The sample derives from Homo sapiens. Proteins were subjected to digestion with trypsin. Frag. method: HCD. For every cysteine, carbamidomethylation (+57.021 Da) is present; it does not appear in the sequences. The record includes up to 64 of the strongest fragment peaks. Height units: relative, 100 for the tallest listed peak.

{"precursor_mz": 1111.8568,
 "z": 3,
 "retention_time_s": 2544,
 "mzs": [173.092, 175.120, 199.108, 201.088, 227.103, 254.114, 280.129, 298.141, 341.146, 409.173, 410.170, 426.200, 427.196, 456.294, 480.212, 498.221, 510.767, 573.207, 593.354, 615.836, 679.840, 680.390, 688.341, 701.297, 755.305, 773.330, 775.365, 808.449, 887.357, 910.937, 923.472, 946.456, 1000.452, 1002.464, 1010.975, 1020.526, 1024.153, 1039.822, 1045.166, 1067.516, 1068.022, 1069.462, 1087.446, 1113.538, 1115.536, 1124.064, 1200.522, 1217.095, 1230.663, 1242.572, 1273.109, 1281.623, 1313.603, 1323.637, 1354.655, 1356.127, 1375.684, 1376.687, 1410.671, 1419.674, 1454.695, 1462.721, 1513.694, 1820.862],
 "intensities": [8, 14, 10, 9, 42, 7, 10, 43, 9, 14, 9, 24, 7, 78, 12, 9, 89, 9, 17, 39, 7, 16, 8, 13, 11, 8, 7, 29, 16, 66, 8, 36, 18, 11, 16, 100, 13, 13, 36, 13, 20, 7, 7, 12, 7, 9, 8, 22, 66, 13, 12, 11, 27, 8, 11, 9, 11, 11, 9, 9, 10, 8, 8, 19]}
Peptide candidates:
#1 EAPEAQMQ[Deamidated]GELLEAPSSSSCPLPDQSHPALR (low)
#2 EAPEAQ[Deamidated]MQGELLEAPSSSSCPLPDQSHPALR (very low)
#3 EAPEAQMQGELLEAPSSSSCPLPDQSHPALR isolated at M+1 (very low)
Protein match: E3 ubiquitin-protein ligase RNF135 (RNF135, Q8IUD6)
Peak assignments (first sequence):
- 1020.526: y9
- 510.767: y9(2+)
- 456.294: y4
- 1230.663: y11
- 298.141: b3
- 227.103: internal PE
- 615.836: y11(2+)
- 1045.166: y29(3+)
- 808.449: y7
- 426.200: internal PEAQ
- 593.354: y5
- 680.390: y6
- 409.173: b4-18
- 175.120: y1
- 480.212: b5-18
- 199.108: internal PE-28
- 280.129: b3-18
- 341.146: internal PDQ
- 498.221: b5
- 201.088: b2
- 173.092: a2
- 923.472: y8